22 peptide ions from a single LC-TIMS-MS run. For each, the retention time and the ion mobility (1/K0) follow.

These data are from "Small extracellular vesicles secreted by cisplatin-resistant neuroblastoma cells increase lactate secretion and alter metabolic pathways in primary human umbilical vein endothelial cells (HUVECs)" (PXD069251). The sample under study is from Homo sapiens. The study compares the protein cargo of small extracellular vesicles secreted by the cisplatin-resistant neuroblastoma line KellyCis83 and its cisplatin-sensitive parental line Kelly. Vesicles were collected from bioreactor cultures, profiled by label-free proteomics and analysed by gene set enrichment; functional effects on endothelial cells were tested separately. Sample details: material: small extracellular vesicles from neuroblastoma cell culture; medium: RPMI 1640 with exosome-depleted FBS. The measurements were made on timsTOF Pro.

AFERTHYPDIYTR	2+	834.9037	28.0	1.089
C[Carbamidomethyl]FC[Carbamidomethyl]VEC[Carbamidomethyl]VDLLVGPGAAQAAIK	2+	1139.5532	48.6	1.228
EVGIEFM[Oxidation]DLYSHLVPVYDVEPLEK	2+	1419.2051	55.4	1.392
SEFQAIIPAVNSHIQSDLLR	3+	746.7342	45.1	0.907
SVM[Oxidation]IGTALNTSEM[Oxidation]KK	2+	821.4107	18.1	1.108
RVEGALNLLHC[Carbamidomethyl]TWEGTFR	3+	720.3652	39.2	0.944
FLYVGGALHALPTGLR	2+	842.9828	41.5	1.179
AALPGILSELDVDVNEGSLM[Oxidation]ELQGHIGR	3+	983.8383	54.9	1.046
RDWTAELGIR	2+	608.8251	30.1	0.930
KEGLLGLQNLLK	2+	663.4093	39.6	0.991
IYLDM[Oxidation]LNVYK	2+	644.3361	36.0	0.969
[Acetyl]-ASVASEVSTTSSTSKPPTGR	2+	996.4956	16.6	1.222
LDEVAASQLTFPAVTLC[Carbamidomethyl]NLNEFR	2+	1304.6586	55.0	1.321
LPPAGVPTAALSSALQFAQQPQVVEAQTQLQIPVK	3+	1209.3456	57.4	1.193
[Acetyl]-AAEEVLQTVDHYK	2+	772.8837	44.1	1.067
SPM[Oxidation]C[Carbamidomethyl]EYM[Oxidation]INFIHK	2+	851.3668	27.2	1.073
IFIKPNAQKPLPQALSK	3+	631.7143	23.8	0.915
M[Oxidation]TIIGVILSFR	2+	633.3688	57.5	0.941
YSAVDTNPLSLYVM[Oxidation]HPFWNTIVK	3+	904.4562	53.1	1.064
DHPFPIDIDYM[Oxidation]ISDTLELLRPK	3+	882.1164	56.8	1.083
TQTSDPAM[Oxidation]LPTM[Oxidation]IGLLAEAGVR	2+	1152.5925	47.4	1.261
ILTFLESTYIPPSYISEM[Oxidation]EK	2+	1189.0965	50.2	1.287